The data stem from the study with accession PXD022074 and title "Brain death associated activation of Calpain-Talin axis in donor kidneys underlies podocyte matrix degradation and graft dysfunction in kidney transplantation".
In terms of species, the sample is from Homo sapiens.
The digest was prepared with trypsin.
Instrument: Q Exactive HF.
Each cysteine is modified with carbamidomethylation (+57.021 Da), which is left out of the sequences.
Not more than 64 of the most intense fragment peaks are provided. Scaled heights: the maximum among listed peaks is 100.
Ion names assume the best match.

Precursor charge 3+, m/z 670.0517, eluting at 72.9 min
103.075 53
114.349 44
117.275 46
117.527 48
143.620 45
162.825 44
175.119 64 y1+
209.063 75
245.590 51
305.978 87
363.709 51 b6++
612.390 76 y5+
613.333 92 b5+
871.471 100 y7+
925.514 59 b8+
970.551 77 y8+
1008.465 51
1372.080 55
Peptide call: RVEDILQALVVCPNLLR [0.90]
Calculated mass: 2007.1299 Da
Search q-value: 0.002